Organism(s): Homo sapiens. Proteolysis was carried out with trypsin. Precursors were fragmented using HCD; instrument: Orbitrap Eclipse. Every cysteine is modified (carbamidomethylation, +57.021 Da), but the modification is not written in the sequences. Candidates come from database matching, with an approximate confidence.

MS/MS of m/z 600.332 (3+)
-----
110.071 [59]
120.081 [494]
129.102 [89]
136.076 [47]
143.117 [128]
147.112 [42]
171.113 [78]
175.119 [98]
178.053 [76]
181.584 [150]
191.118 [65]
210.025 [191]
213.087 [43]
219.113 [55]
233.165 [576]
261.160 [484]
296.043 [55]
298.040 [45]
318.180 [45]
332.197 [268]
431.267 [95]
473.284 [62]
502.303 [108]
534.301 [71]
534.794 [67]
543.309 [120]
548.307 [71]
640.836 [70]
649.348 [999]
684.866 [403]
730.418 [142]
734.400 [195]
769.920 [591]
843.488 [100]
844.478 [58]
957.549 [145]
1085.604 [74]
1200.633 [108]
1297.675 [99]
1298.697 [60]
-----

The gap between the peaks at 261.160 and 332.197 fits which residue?
Spacing 71.037 -> alanine (A), residue mass 71.037.

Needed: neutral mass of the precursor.
Evaluating 3 × (m/z − 1.00728) gives 1797.974 Da.

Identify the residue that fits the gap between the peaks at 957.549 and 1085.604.
The residue mass of glutamine (Q) is 128.059, which matches the gap of 128.055.

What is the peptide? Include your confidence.
LFAVAPN(deam)QNLKEQGLR, probability 98%

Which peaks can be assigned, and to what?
{"120.081": "imm(F)", "143.117": "int. AV-CO", "171.113": "int. AV", "175.119": "y1", "191.118": "int. FA-CO", "213.087": "int. PN(deam)", "219.113": "int. FA", "233.165": "a2", "261.160": "b2", "318.180": "int. FAV", "332.197": "b3", "431.267": "b4", "473.284": "y4", "502.303": "b5", "534.301": "y9-H2O^2", "534.794": "y9-NH3^2", "543.309": "y9^2", "640.836": "y11-NH3^2", "649.348": "y11^2", "684.866": "y12^2", "730.418": "y6", "734.400": "y13^2", "769.920": "y14^2", "957.549": "y8", "1085.604": "y9", "1200.633": "y10"}

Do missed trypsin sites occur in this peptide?
No cut occurred after K11, so the count is 1.

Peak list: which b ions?
b2, b3, b4 and b5.

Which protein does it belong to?
Collagen alpha-2(VI) chain (COL6A2, P12110), residues 187 to 202.